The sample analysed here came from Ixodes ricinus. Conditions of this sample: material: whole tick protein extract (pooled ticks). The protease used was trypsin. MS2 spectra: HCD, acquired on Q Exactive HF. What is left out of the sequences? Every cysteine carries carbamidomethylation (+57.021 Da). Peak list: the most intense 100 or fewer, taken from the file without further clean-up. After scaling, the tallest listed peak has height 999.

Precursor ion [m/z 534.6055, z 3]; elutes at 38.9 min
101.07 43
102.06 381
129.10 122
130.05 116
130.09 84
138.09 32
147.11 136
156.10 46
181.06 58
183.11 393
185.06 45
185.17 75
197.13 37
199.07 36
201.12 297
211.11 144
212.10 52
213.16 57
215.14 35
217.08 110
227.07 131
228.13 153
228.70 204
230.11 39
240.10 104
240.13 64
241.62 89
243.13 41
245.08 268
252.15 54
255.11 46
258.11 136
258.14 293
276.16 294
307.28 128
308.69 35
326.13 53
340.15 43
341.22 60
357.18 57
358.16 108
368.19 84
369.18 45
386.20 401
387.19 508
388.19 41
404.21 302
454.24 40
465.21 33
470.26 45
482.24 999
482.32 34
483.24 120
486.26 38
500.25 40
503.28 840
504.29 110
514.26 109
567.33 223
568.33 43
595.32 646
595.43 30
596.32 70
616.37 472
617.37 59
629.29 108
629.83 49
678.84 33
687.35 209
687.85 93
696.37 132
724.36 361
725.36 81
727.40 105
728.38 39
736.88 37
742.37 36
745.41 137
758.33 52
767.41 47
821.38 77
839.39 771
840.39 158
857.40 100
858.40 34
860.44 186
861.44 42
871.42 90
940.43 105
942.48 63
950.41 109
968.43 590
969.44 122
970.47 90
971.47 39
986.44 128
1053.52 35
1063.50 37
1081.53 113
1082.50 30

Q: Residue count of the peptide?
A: The peptide is 13 residues long.

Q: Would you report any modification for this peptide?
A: No, nothing to report.

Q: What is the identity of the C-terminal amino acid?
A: Residue: lysine (K).

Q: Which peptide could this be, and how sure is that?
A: EVDRLEDELVQEK
Certainty: very high

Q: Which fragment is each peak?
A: 101.07 [Q immonium]; 102.06 [a1]; 129.10 [y1-H2O]; 130.09 [y1-NH3]; 147.11 [y1]; 185.17 [LV-CO internal]; 201.12 [a2]; 211.11 [b2-H2O]; 213.16 [LV internal]; 215.14 [LE-CO internal]; 217.08 [ED-CO internal]; 227.07 [ED-H2O internal]; 228.13 [VQ internal]; 230.11 [QE-CO internal]; 240.10 [QE-H2O internal]; 241.62 [b4-H2O 2+]; 243.13 [LE internal]; 245.08 [ED internal]; 252.15 [y4 2+]; 258.11 [QE internal]; 258.14 [y2-H2O]; 276.16 [y2]; 308.69 [y5 2+]; 326.13 [b3-H2O]; 340.15 [LED-H2O internal]; 341.22 [LVQ internal]; 357.18 [VQE internal]; 358.16 [LED internal]; 386.20 [y3-H2O]; 387.19 [y3-NH3]; 388.19 [y3-NH3 isotope]; 404.21 [y3]; 482.24 [b4-H2O]; 483.24 [b4-H2O isotope]; 500.25 [b4]; 503.28 [y4]; 504.29 [y4 isotope]; 514.26 [DRLE internal]; 595.32 [b5-H2O]; 596.32 [b5-H2O isotope]; 616.37 [y5]; 617.37 [y5 isotope]; 629.83 [y10 2+]; 678.84 [y11-NH3 2+]; 687.35 [y11 2+]; 687.85 [y11 2+ isotope]; 724.36 [b6-H2O]; 725.36 [b6-H2O isotope]; 727.40 [y6-H2O]; 728.38 [y6-NH3]; 736.88 [y12 2+]; 742.37 [b6]; 745.41 [y6]; 839.39 [b7-H2O]; 840.39 [b7-H2O isotope]; 857.40 [b7]; 858.40 [b7 isotope]; 860.44 [y7]; 861.44 [y7 isotope]; 968.43 [b8-H2O]; 969.44 [b8-H2O isotope]; 986.44 [b8]; 1081.53 [b9-H2O]; 1082.50 [b9-NH3]

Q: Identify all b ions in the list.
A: b4, b6, b7 and b8.

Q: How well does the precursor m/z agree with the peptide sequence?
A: Calculation gives m/z 534.6054, hence an error of +0.1 ppm.